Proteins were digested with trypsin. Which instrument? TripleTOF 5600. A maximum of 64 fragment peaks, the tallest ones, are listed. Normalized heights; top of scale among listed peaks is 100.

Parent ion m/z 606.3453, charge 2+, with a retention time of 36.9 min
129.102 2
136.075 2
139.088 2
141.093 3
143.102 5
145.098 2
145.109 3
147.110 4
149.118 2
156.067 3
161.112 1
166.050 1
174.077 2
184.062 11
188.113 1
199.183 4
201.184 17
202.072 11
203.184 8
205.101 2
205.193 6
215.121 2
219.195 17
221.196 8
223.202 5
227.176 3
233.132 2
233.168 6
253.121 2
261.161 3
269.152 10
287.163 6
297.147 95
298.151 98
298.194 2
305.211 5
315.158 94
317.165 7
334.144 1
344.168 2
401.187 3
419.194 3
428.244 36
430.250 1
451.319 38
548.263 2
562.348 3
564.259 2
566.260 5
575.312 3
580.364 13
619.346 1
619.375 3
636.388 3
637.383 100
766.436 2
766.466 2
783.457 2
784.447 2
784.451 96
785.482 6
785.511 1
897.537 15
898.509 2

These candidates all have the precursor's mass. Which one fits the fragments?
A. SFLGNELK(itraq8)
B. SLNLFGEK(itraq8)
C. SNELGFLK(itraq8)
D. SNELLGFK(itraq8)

B (SLNLFGEK(itraq8)). For the b and y ions, the match counts are 1 for A, 6 for B, 1 for C and 1 for D.

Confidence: probable
Matched peaks: 305.211 = cleaved tag, 451.319 = y1, 562.348 = y2-18, 575.312 = b5, 580.364 = y2, 619.375 = y3-18, 637.383 = y3, 766.436 = y4-18, 784.451 = y4, 897.537 = y5